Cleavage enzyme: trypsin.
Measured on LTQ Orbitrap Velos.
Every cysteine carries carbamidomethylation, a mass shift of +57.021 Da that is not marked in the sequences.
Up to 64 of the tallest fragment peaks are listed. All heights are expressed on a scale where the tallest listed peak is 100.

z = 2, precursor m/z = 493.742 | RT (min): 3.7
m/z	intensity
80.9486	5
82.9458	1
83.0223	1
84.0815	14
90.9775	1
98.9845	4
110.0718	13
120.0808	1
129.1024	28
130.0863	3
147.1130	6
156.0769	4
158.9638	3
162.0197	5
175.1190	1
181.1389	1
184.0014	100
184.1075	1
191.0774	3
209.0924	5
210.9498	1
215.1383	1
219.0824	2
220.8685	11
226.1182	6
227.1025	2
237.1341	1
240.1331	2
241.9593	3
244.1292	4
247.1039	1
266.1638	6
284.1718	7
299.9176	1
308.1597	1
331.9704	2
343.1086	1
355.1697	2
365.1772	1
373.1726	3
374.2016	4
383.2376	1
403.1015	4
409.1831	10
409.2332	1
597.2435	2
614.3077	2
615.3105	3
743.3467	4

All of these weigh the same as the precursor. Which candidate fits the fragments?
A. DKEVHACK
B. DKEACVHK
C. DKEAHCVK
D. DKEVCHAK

The peptide is DKEACVHK (B).

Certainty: secure
Annotated peaks:
| m/z | ion |
|---|---|
| 84.0815 | K-17 immonium |
| 110.0718 | H immonium |
| 129.1024 | y1-18 |
| 130.0863 | y1-17 |
| 147.1130 | y1 |
| 226.1182 | b2-18 |
| 227.1025 | b2-17 |
| 244.1292 | b2 |
| 284.1718 | y2 |
| 373.1726 | b3 |
| 383.2376 | y3 |
| 614.3077 | y5 |
| 743.3467 | y6 |